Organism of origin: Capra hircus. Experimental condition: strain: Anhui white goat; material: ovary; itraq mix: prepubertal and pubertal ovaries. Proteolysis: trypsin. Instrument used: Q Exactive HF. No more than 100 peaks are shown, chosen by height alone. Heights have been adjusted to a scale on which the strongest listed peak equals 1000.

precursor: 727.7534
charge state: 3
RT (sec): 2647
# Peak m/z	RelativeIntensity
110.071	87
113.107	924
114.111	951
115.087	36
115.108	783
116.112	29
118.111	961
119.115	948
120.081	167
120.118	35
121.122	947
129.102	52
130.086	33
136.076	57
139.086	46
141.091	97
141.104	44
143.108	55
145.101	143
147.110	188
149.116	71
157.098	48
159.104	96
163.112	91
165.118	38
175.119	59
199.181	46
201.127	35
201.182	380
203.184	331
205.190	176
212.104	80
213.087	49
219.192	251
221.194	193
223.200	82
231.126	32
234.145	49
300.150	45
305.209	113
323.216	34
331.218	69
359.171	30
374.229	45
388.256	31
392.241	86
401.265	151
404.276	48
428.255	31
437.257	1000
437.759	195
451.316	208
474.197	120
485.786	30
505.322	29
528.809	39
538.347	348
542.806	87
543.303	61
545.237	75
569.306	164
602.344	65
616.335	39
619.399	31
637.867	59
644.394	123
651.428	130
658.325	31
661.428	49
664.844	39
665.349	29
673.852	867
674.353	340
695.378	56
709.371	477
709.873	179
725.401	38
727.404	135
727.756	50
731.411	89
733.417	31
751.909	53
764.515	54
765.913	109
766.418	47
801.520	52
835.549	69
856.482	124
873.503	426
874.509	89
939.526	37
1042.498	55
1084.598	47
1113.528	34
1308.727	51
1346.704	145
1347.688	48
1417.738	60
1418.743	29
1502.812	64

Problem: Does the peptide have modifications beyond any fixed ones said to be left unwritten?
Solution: Yes, list an iTRAQ 8-plex tag on the N-terminus and an iTRAQ 8-plex tag on K14.

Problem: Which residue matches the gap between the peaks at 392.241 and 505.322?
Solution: Delta = 113.081; match: leucine or isoleucine (L/I) (residue mass 113.084).

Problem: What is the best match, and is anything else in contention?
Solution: {"(itraq8)-SLRPDPNFDALISK(itraq8)": "99%"}

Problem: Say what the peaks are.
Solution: 113.107 -> reporter; 114.111 -> reporter; 115.108 -> reporter; 116.112 -> reporter; 118.111 -> reporter; 119.115 -> reporter; 120.118 -> reporter; 121.122 -> reporter; 212.104 -> internal PN; 213.087 -> internal PD; 305.209 -> whole tag; 331.218 -> b3(2+); 359.171 -> internal PNF; 392.241 -> b1; 428.255 -> b5-H2O(2+); 437.257 -> b5(2+); 437.759 -> b5(2+) iso1; 451.316 -> y1; 474.197 -> internal DPNF; 485.786 -> b6(2+); 505.322 -> b2; 538.347 -> y2; 542.806 -> b7(2+); 543.303 -> b7(2+) iso1; 545.237 -> internal PNFDA; 616.335 -> b8(2+); 644.394 -> b3-NH3; 651.428 -> y3; 661.428 -> b3; 664.844 -> b9-H2O(2+); 665.349 -> b9-H2O(2+) iso1; 673.852 -> b9(2+); 674.353 -> b9(2+) iso1; 709.371 -> b10(2+); 709.873 -> b10(2+) iso1; 727.756 -> p(3+); 751.909 -> y11-H2O(2+); 764.515 -> y4; 765.913 -> b11(2+); 766.418 -> b11(2+) iso1; 835.549 -> y5; 856.482 -> b5-NH3; 873.503 -> b5; 874.509 -> b5 iso1; 1084.598 -> b7; 1308.727 -> y9; 1346.704 -> b9; 1417.738 -> b10; 1418.743 -> b10 iso1; 1502.812 -> y11-H2O

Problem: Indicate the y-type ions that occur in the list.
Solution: y1, y2, y3, y4, y5 and y9.

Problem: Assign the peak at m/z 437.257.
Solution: The m/z 437.257 peak is b5(2+), meaning the first 5 residues (SLRPD), charge 2+.

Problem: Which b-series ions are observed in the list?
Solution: b1, b2, b3, b5, b6, b7, b8, b9, b10 and b11.

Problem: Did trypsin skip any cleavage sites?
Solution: The peptide contains none.